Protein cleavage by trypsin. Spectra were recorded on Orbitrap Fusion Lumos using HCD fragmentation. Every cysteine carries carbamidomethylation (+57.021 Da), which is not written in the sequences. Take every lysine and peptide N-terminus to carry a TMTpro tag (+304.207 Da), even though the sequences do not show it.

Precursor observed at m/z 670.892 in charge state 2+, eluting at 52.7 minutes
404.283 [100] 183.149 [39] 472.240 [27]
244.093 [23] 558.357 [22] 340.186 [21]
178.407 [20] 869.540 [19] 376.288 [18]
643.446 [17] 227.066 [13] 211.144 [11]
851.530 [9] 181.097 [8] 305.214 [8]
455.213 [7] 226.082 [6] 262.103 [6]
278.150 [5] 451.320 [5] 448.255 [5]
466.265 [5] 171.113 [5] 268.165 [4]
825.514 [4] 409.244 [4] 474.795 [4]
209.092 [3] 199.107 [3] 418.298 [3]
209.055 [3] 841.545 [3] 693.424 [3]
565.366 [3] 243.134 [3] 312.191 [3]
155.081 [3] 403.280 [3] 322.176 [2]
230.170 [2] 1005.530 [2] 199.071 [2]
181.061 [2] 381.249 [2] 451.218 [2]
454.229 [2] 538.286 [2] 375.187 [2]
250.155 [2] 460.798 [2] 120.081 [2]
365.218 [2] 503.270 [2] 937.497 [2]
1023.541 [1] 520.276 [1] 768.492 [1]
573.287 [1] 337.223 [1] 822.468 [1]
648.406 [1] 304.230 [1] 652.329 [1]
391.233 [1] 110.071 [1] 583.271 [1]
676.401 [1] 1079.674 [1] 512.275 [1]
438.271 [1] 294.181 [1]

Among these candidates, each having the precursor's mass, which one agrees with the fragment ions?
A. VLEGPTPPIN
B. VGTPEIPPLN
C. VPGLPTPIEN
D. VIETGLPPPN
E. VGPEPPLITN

VPGLPTPIEN, option C.

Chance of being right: 0.99
Fragment matches: int(PG) 155.081, int(GL) 171.113, int(PT-H2O) 181.097, int(LP-CO) 183.149, int(PT) 199.107, int(LP) 211.144, int(IE) 243.134, y2-H2O 244.093, y2 262.103, int(PGL) 268.165, int(LPT-H2O) 294.181, intact tag 305.214, int(LPT) 312.191, int(PIE-H2O) 322.176, int(PIE) 340.186, int(PGLP) 365.218, y3 375.187, a1 376.288, b1 404.283, int(LPTP) 409.244, y4-H2O 454.229, y4-NH3 455.213, int(PGLPT) 466.265, y4 472.240, int(PTPIE) 538.286, b3 558.357, y5 573.287, y6-H2O 652.329, b5 768.492, a6 841.545, b6-H2O 851.530, b6 869.540, y9 937.497, b8 1079.674